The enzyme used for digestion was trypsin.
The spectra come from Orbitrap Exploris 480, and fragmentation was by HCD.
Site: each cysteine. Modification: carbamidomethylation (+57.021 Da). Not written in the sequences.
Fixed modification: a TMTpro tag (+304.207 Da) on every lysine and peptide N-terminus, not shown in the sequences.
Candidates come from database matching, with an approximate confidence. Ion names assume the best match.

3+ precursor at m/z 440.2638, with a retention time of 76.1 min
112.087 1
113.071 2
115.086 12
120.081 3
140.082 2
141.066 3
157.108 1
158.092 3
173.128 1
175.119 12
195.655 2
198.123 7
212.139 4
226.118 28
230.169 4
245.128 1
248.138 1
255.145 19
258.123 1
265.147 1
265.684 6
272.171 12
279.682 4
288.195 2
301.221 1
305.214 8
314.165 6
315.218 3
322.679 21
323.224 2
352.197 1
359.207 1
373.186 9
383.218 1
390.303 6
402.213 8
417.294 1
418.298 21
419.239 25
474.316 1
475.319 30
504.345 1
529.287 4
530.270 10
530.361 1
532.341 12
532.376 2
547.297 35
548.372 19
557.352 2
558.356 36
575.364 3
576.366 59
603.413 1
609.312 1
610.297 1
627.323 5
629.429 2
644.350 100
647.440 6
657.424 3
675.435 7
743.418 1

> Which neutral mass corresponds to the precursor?
It comes to 1317.770 Da, via (m/z − 1.00728) × 3.

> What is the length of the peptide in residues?
The peptide has 9 residues.

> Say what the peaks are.
644.350 = y5; 576.366 = b3; 558.356 = b3-H2O; 547.297 = y4; 475.319 = b2; 226.118 = int PQ; 419.239 = y3; 322.679 = y5 2+; 418.298 = b1; 548.372 = a3; 255.145 = y2-NH3; 272.171 = y2; 175.119 = y1; 530.270 = y4-NH3; 373.186 = int PQF; 305.214 = whole tag; 402.213 = y3-NH3; 198.123 = int PQ-CO; 675.435 = b4; 390.303 = a1; 314.165 = y5-NH3 2+; 647.440 = a4; 627.323 = y5-NH3; 529.287 = y4-H2O; 657.424 = b4-H2O; 158.092 = y1-NH3; 120.081 = imm F; 112.087 = imm R-NH3; 157.108 = y1-H2O; 245.128 = int FP; 743.418 = y6

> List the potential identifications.
LGTVPQFPR
Confidence: near certain, 99%